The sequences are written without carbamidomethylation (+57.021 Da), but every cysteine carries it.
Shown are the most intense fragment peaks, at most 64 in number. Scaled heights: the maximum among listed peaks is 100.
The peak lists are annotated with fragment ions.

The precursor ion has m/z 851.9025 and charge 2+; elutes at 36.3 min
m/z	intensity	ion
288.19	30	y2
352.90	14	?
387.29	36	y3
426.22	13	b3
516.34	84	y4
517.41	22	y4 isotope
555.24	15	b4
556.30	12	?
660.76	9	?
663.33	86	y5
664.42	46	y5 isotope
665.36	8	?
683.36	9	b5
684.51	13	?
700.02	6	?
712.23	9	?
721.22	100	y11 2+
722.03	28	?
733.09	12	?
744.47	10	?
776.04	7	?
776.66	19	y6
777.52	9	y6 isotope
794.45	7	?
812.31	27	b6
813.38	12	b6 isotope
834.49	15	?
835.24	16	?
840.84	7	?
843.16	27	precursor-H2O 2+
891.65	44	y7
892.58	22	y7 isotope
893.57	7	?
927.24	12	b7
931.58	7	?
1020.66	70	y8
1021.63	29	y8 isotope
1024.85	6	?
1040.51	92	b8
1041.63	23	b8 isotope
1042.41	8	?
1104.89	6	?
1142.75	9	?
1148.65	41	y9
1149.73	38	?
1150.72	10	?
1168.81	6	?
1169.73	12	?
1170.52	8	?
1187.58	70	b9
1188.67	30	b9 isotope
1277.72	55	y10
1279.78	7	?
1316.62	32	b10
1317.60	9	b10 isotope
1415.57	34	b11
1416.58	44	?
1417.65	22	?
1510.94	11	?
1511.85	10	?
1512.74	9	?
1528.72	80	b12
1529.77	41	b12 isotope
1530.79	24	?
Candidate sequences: {"DFYEQEDIFEVIR": "99%"}
Modifications: none
Chemical formula: C78H111N17O26
Calculated mass: 1701.7886 Da
Precursor error: +1.1 ppm
Bonds covered: 11 of 12
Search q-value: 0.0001
Protein: Polyphosphate kinase (ppk, A0ABT5UNV0)
Organism: Eubacterium limosum
Order taken from the database: D1-F2

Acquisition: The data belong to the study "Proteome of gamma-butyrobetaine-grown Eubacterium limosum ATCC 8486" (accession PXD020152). Species: Eubacterium limosum. Conditions of this sample: strain: ATCC 8486; genome: CP019962.1; material: cells; treatment: gamma-butyrobetaine as growth substrate; dose: 50 mM; medium: defined anaerobic low salt medium. Protein cleavage by trypsin. The experiment used Orbitrap Fusion as its mass spectrometer. Fragment tolerance: 0.5 m/z.